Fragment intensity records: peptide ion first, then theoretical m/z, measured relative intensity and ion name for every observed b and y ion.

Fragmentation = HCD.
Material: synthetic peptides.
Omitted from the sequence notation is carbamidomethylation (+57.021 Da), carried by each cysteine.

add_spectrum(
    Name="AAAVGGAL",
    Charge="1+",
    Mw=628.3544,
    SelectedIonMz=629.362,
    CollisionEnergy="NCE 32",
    msms={
    132.102: (4, "y1"),
    143.081: (14, "b2"),
    203.139: (9, "y2"),
    214.119: (100, "b3"),
    260.160: (4, "y3"),
    313.187: (17, "b4"),
    317.182: (11, "y4"),
    370.208: (7, "b5"),
    416.250: (16, "y5"),
    427.230: (21, "b6"),
    487.287: (5, "y6"),
    498.267: (13, "b7")
}
)

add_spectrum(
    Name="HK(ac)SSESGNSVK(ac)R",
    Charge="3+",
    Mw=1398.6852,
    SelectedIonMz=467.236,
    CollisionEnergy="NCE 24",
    msms={
    175.119: (36, "y1"),
    222.650: (9, "y3 2+"),
    266.166: (11, "y4 2+"),
    306.143: (7, "b5 2+"),
    308.172: (14, "b2"),
    323.188: (13, "y5 2+"),
    345.224: (100, "y2"),
    349.659: (14, "b6 2+"),
    395.204: (13, "b3"),
    444.293: (77, "y3"),
    478.707: (12, "b9 2+"),
    482.236: (28, "b4"),
    531.325: (96, "y4"),
    611.278: (70, "b5"),
    645.368: (40, "y5"),
    698.310: (35, "b6"),
    702.389: (13, "y6"),
    755.332: (45, "b7"),
    789.421: (10, "y7"),
    869.375: (11, "b8")
}
)

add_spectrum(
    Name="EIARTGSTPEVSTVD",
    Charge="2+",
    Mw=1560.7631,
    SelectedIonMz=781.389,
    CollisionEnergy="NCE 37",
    msms={
    134.045: (2, "y1"),
    233.113: (21, "y2"),
    243.134: (4, "b2"),
    334.161: (2, "y3"),
    421.193: (1, "y4"),
    457.241: (2, "b9 2+"),
    470.272: (6, "b4"),
    521.762: (7, "b10 2+"),
    571.296: (3, "b11 2+"),
    628.341: (3, "b6"),
    715.373: (6, "b7"),
    746.357: (1, "y7"),
    816.421: (55, "b8"),
    913.474: (3, "b9"),
    1042.516: (100, "b10"),
    1141.585: (12, "b11"),
    1228.617: (5, "b12"),
    1319.644: (1, "y13"),
    1329.664: (2, "b13")
}
)

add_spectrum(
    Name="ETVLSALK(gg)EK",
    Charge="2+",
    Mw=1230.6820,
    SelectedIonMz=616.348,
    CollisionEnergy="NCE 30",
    msms={
    147.113: (7, "y1"),
    231.098: (16, "b2"),
    276.155: (6, "y2"),
    330.166: (20, "b3"),
    443.250: (4, "b4"),
    451.769: (3, "y7 2+"),
    501.303: (2, "y8 2+"),
    518.293: (23, "y3"),
    530.282: (1, "b5"),
    551.827: (1, "y9 2+"),
    601.319: (2, "b6"),
    631.377: (28, "y4"),
    702.414: (36, "y5"),
    789.446: (100, "y6"),
    902.531: (59, "y7"),
    1001.599: (18, "y8")
}
)

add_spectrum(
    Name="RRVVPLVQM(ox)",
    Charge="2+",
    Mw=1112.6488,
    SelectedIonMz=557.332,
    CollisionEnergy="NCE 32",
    msms={
    166.053: (56, "y1"),
    256.177: (2, "b4 2+"),
    294.112: (28, "y2"),
    304.703: (5, "b5 2+"),
    313.210: (4, "b2"),
    361.245: (24, "b6 2+"),
    393.180: (3, "y3"),
    410.779: (33, "b7 2+"),
    412.278: (4, "b3"),
    474.809: (100, "b8 2+"),
    511.346: (15, "b4"),
    603.317: (15, "y5"),
    721.483: (21, "b6"),
    820.552: (32, "b7"),
    948.610: (9, "b8")
}
)

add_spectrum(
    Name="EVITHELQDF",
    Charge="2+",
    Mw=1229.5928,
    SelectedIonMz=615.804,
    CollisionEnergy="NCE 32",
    msms={
    166.086: (100, "y1"),
    229.118: (26, "b2"),
    281.113: (66, "y2"),
    551.282: (5, "y9 2+"),
    580.309: (11, "b5"),
    709.352: (46, "b6"),
    788.357: (7, "y6"),
    822.436: (33, "b7"),
    889.405: (8, "y7"),
    950.494: (19, "b8"),
    1002.489: (19, "y8"),
    1065.521: (18, "b9")
}
)